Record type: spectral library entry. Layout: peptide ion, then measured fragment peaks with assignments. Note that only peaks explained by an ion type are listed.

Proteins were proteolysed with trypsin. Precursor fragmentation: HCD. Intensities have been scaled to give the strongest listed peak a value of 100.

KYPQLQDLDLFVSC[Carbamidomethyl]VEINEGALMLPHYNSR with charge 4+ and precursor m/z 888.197
mz=244.093 intensity=12 ann=int(QD)
mz=247.144 intensity=7 ann=int(FV)
mz=248.070 intensity=17 ann=int(SC[Carbamidomethyl])
mz=258.108 intensity=3 ann=int(EGA)
mz=260.106 intensity=6 ann=int(C[Carbamidomethyl]V)
mz=261.159 intensity=3 ann=int(LF)
mz=262.151 intensity=8 ann=y2
mz=283.103 intensity=3 ann=int(NEG-H2O)
mz=292.165 intensity=4 ann=b2
mz=301.113 intensity=8 ann=int(NEG)
mz=329.128 intensity=6 ann=int(VSC[Carbamidomethyl]-H2O)
mz=338.662 intensity=4 ann=y5++
mz=339.203 intensity=10 ann=int(PQL)
mz=342.203 intensity=3 ann=int(LDL)
mz=344.146 intensity=6 ann=int(DLD)
mz=347.138 intensity=11 ann=int(VSC[Carbamidomethyl])
mz=357.176 intensity=8 ann=int(LQD)
mz=359.169 intensity=2 ann=y3-NH3
mz=372.152 intensity=8 ann=int(NEGA)
mz=376.193 intensity=11 ann=y3
mz=387.190 intensity=6 ann=y6++
mz=389.146 intensity=10 ann=int(C[Carbamidomethyl]VE)
mz=467.263 intensity=8 ann=int(PQLQ)
mz=476.181 intensity=11 ann=int(SC[Carbamidomethyl]VE)
mz=485.234 intensity=5 ann=int(QLQD)
mz=517.279 intensity=3 ann=b4
mz=539.256 intensity=12 ann=y4
mz=582.292 intensity=10 ann=int(PQLQD)
mz=629.820 intensity=2 ann=y11++
mz=676.317 intensity=5 ann=y5
mz=681.357 intensity=3 ann=b11++
mz=695.371 intensity=4 ann=int(PQLQDL)
mz=751.362 intensity=2 ann=y13++
mz=755.354 intensity=2 ann=y6-H2O
mz=756.344 intensity=8 ann=y6-NH3
mz=773.369 intensity=100 ann=y6
mz=869.431 intensity=2 ann=y7-NH3
mz=873.445 intensity=5 ann=b7
mz=886.453 intensity=27 ann=y7
mz=1017.493 intensity=23 ann=y8
mz=1101.558 intensity=21 ann=b9
mz=1130.577 intensity=18 ann=y9
mz=1186.651 intensity=3 ann=a10
mz=1201.619 intensity=7 ann=y10
mz=1214.642 intensity=20 ann=b10
mz=1241.604 intensity=2 ann=y11-NH3
mz=1258.636 intensity=19 ann=y11
mz=1333.714 intensity=2 ann=a11
mz=1361.712 intensity=10 ann=b11
mz=1387.685 intensity=7 ann=y12
mz=1460.780 intensity=3 ann=b12
mz=1484.697 intensity=2 ann=y13-NH3
mz=1501.722 intensity=15 ann=y13
mz=1614.820 intensity=4 ann=y14
mz=1743.850 intensity=3 ann=y15
Conf.: confident

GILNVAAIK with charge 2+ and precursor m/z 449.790
mz=72.081 intensity=16 ann=imm V
mz=84.081 intensity=17 ann=imm K-NH3
mz=86.097 intensity=100 ann=imm L/I
mz=87.056 intensity=6 ann=imm N
mz=129.102 intensity=16 ann=y1-H2O
mz=130.086 intensity=9 ann=y1-NH3
mz=143.118 intensity=58 ann=a2
mz=147.113 intensity=17 ann=y1
mz=171.113 intensity=11 ann=b2
mz=242.149 intensity=3 ann=int(VAA)
mz=256.165 intensity=2 ann=int(AAI)
mz=260.196 intensity=6 ann=y2
mz=285.155 intensity=5 ann=int(NVA)
mz=327.202 intensity=3 ann=int(LNV)
mz=331.232 intensity=5 ann=y3
mz=356.192 intensity=6 ann=int(NVAA)
mz=398.237 intensity=2 ann=b4
mz=402.273 intensity=5 ann=y4
mz=441.281 intensity=2 ann=precursor-NH3++
mz=501.338 intensity=2 ann=y5
mz=615.382 intensity=4 ann=y6
mz=728.468 intensity=4 ann=y7
Conf.: confident